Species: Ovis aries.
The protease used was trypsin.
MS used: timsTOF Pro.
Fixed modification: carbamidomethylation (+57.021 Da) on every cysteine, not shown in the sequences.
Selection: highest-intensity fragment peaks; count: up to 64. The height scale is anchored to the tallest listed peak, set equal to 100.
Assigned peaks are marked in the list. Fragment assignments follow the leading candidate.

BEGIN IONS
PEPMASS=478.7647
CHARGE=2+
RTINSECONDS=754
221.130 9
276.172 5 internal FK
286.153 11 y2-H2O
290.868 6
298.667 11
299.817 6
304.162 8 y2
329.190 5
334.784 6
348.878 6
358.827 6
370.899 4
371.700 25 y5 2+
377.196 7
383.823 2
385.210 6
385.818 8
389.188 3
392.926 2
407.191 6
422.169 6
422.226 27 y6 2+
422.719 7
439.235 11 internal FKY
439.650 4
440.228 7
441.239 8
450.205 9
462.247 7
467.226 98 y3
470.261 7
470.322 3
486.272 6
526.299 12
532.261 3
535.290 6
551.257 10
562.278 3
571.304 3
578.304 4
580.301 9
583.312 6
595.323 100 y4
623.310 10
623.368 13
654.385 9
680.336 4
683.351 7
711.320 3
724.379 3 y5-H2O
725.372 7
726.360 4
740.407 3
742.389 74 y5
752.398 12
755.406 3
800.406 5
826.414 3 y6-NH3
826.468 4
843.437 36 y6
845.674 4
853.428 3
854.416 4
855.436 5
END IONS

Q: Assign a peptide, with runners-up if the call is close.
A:
1) LTFKYER, probability 0.99

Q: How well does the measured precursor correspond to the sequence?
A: The calculated m/z is 478.7636, so the error is +2.2 ppm.